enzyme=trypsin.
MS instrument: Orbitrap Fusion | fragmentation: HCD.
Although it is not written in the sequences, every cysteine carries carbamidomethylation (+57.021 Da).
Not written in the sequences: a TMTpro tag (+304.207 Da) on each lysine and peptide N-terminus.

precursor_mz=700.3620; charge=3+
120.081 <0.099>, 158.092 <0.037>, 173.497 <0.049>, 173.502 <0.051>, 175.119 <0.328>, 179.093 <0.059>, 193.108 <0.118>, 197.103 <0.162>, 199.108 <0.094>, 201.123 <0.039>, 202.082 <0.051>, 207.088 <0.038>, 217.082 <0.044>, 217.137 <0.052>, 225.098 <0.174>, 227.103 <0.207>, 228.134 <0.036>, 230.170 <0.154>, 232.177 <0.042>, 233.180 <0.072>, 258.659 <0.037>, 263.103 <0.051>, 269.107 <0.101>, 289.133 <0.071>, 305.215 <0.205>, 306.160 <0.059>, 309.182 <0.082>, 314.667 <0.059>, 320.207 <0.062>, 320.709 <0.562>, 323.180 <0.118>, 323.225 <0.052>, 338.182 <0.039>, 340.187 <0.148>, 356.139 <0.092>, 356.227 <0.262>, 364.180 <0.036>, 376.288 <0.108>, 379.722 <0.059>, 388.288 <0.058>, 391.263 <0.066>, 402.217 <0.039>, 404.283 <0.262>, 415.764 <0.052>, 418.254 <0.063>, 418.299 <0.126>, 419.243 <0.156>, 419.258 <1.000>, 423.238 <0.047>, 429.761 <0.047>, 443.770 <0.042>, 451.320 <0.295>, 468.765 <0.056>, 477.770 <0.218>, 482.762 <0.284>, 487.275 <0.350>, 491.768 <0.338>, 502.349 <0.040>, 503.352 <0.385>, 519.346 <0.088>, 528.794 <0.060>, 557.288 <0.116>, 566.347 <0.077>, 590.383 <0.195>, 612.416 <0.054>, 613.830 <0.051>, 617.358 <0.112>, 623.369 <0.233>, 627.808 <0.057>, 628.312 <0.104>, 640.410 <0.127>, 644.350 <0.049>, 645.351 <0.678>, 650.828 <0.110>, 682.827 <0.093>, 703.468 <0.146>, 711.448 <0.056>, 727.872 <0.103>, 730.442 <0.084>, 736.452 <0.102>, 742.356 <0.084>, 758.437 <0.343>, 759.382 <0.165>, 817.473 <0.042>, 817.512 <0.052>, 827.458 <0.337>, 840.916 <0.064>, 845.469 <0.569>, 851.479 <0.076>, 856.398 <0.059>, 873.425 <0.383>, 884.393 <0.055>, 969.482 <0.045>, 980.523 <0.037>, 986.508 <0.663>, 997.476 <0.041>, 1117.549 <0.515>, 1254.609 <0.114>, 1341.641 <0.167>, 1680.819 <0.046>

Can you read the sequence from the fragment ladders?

The neutral mass is 2098.064 Da for the 3+ precursor at m/z 700.3620.

y ladder (C-terminus first), start = water + proton (19.018):
y1 175.119: +156.101 = R
y2 306.160: +131.041 = M
y3 419.243: +113.083 = L/I
y ion 759.382: +340.139 = a gap (residues unknown)
y ion 873.425: +114.043 = N
y ion 986.508: +113.083 = L/I
y ion 1117.549: +131.041 = M
y ion 1254.609: +137.060 = H
y ion 1341.641: +87.032 = S
Intact peptide (MH+) less the final y ion: 757.43 = a gap (residues unknown)

b ladder (N-terminus first), start = proton (1.007):
b1 419.258: +418.251 = N with the terminal +304.21
b3 645.351: +226.093 = a gap that could be E + P
b4 758.437: +113.086 = L/I
b5 845.469: +87.032 = S

That gives N{226.093}LSHMLN{340.139}LMR; these steps do not settle the rest. I and L are not distinguished.

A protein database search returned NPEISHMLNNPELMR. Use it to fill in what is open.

226.093 Da is PE, whose residues add up to 226.095.
340.139 Da is NPE, whose residues add up to 340.138.
Its calculated mass is 2098.062 Da, and the precursor gives 2098.064.

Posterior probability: 99%
Marked peaks: 175.119 (y1 +R); 306.160 (y2 +M); 419.243 (y3 +L); 759.382 (y6 +NPE); 873.425 (y7 +N); 986.508 (y8 +L); 1117.549 (y9 +M); 1254.609 (y10 +H); 627.808 (y10(2+)); 1341.641 (y11 +S); 419.258 (b1 +N); 645.351 (b3 +PE); 758.437 (b4 +I); 845.469 (b5 +S); 491.768 (b6(2+) +H); 557.288 (b7(2+) +M); 613.830 (b8(2+) +L); 727.872 (b10(2+) +NN); 840.916 (b12(2+) +PE); 158.092 (y1-17); 289.133 (y2-17); 402.217 (y3-17); 628.312 (y5-17); 742.356 (y6-17); 856.398 (y7-17); 969.482 (y8-17); 827.458 (b5-18); 482.762 (b6-18(2+)); 391.263 (a1); 617.358 (a3); 730.442 (a4); 817.473 (a5); 197.103 (SH-28 internal); 199.108 (PE-28 internal); 201.123 (IS internal); 207.088 (SH-18 internal); 225.098 (SH internal); 227.103 (PE internal); 228.134 (LN internal); 269.107 (HM internal); 338.182 (ISH internal); 340.187 (PEI internal); 356.139 (SHM internal); 305.215 (whole tag)
Further peaks fit a co-eluting peptide: VVHAFDM(ox)EDLGDK, charge 3, m/z 700.70; its peaks: 451.320 (y1); 503.352 (b2); 566.347 (y2); 623.369 (y3); 640.410 (b3); 711.448 (b4); 736.452 (y4); 851.479 (y5); 980.523 (y6)